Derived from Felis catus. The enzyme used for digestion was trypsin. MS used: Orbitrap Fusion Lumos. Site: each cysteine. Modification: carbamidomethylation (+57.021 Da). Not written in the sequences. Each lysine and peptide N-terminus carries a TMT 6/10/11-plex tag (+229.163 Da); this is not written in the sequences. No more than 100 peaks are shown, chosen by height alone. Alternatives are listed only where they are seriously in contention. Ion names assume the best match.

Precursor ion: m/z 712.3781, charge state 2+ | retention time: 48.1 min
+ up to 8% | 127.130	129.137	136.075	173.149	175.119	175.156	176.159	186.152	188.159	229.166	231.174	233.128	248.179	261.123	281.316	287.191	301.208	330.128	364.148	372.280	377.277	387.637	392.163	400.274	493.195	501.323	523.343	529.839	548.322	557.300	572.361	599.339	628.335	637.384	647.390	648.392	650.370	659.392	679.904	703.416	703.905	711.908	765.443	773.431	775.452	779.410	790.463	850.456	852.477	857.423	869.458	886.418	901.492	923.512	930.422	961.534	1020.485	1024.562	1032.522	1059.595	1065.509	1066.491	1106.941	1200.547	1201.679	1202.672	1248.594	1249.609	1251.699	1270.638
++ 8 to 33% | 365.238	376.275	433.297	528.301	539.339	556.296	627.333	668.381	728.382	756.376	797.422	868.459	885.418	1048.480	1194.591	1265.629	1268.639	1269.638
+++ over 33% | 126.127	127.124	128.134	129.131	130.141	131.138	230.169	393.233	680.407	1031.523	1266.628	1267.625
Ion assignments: 376.275 is y1 +K | 539.339 is y2 +Y | 668.381 is y3 +E | 797.422 is y4 +E | 868.459 is y5 +A | 1031.523 is y6 +Y | 393.233 is b1 +Y | 556.296 is b2 +Y | 627.333 is b3 +A | 756.376 is b4 +E | 885.418 is b5 +E | 1048.480 is b6 +Y | 650.370 is y3-H2O | 779.410 is y4-H2O | 850.456 is y5-H2O | 365.238 is a1 | 528.301 is a2 | 599.339 is a3 | 728.382 is a4 | 857.423 is a5 | 1020.485 is a6 | 330.128 is int AEE | 364.148 is int YAE | 493.195 is int YAEE | 136.075 is imm Y | 230.169 is whole tag | 126.127 is reporter ion | 127.124 is reporter ion | 127.130 is reporter ion | 128.134 is reporter ion | 129.131 is reporter ion | 129.137 is reporter ion | 130.141 is reporter ion | 131.138 is reporter ion | 231.174 is whole tag+i | 377.277 is y1+i | 557.300 is b2+i | 628.335 is b3+i | 869.458 is y5+i | 886.418 is b5+i | 1032.522 is y6+i
Peptide: YYAEEYK
Posterior probability: 0.99
Runners-up: none found
Mods: only the fixed ones
Elemental formula: C62[13C]8H100N10[15N]2O19
Theoretical neutral mass: 1422.7437 Da
Explained intensity: 70%
Cleavages seen: 6 of 6
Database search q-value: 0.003
Organism: Felis catus
Neutral mass: 1422.742 Da
Specificity: one end was not made by the enzyme